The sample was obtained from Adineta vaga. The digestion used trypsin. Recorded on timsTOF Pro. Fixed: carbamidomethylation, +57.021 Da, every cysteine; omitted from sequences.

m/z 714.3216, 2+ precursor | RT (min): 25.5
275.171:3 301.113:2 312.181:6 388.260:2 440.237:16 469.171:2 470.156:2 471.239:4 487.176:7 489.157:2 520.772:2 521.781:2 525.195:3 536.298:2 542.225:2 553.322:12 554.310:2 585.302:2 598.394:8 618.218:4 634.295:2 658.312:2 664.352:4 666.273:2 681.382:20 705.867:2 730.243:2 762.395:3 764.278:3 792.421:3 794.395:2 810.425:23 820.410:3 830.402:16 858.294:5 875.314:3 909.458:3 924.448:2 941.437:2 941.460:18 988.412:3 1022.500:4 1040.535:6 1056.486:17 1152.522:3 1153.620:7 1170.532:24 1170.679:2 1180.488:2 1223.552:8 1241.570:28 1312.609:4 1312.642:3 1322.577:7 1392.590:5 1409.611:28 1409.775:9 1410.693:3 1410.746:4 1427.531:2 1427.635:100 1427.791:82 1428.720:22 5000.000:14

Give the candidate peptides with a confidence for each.
DAANDMEQLQHR (confidence 99%)

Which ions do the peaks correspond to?
301.113: internal AND
312.181: y2
440.237: y3
469.171: b5-H2O
470.156: b5-NH3
471.239: y7²⁺
487.176: b5
536.298: y4-NH3
553.322: y4
618.218: b6
664.352: y5-NH3
681.382: y5
730.243: b7-NH3
792.421: y6-H2O
810.425: y6
858.294: b8-NH3
875.314: b8
924.448: y7-NH3
941.460: y7
988.412: b9
1056.486: y8
1152.522: y9-H2O
1170.532: y9
1223.552: y10-H2O
1241.570: y10
1312.609: y11
1427.635: precursor

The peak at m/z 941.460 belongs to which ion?
Peak m/z 941.460 -> y7: the last 7 residues (MEQLQHR), charge 1+.